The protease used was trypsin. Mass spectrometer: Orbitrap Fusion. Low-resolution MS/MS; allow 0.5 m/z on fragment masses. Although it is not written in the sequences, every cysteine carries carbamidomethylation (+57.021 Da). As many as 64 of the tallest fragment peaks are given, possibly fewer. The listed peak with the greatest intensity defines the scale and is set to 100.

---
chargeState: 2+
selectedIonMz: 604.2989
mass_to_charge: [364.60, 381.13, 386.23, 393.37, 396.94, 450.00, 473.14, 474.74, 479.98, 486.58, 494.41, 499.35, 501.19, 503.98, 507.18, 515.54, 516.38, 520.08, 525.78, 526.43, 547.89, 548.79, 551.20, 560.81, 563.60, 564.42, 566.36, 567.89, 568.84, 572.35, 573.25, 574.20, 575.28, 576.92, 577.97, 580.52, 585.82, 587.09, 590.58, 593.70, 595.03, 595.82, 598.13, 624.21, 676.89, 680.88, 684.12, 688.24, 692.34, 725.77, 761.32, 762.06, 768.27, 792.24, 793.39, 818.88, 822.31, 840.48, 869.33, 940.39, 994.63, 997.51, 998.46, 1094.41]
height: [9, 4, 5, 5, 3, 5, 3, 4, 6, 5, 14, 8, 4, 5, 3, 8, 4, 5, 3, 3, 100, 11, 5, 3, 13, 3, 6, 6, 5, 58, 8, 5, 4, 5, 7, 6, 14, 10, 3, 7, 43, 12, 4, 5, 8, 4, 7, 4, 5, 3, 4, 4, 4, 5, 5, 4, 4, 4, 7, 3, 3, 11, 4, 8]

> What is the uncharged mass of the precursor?
(m/z − 1.00728) × 2 = 1206.583 Da.

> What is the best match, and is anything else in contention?
IPGATNM[Oxidation]GFAGR (0.98)

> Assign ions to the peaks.
- y5, 507.18
- y7, 768.27
- y8, 869.33
- y9, 940.39
- y10, 997.51
- y10++, 499.35
- y11, 1094.41
- y11++, 547.89
- prec-H2O++, 595.03
- y10 M+1, 998.46

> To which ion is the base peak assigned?
The signal at m/z 547.89 is annotated y11++: the last 11 residues (PGATNMGFAGR), charge 2+.

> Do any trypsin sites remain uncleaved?
Missed sites: 0.